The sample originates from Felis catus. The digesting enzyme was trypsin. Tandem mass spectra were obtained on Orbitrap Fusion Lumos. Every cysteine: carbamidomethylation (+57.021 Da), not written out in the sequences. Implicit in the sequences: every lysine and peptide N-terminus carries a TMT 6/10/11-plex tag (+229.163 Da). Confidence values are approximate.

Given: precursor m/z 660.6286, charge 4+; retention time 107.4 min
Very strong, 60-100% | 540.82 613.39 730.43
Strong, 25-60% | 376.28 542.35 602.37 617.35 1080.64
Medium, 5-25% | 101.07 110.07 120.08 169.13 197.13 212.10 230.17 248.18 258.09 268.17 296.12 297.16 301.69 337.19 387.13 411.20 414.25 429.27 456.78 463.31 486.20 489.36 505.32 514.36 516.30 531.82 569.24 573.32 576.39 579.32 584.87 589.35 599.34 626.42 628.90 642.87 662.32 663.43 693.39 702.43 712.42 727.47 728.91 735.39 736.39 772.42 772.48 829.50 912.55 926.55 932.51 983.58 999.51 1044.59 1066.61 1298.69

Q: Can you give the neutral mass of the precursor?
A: Neutral mass: 2638.485 Da; formula: (m/z − 1.00728) × 4.

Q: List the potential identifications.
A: AAGSTIPVASVATGFPAGQTHLK
Certainty: very strong
Close rivals: none in contention

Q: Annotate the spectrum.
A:
| m/z | ion |
|---|---|
| 730.43 | b6 |
| 540.82 | y8²⁺ |
| 617.35 | b5 |
| 1080.64 | y8 |
| 376.28 | y1 |
| 230.17 | intact tag |
| 169.13 | PV-CO internal |
| 727.47 | y4 |
| 429.27 | b3 |
| 599.34 | b5-H2O |
| 693.39 | y11²⁺ |
| 489.36 | y2 |
| 626.42 | y3 |
| 642.87 | y10²⁺ |
| 712.42 | b6-H2O |
| 728.91 | y12²⁺ |
| 120.08 | Imm-F |
| 268.17 | PVA internal |
| 197.13 | PV internal |
| 912.55 | y6 |
| 110.07 | Imm-H |
| 1066.61 | b10-H2O |
| 702.43 | a6 |
| 456.78 | y6²⁺ |
| 983.58 | y7 |
| 516.30 | b4 |
| 926.55 | b8 |
| 531.82 | y8-H2O²⁺ |
| 589.35 | a5 |
| 101.07 | Imm-Q |

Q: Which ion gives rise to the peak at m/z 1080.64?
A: m/z 1080.64 corresponds to y8, i.e. the last 8 residues (PAGQTHLK), charge 1+.

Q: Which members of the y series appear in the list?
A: y1, y2, y3, y4, y6, y7, y8, y10, y11 and y12.

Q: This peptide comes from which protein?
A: deoxyribose-phosphate aldolase (DERA, A0ABI7Z4I7), residues 201 to 223.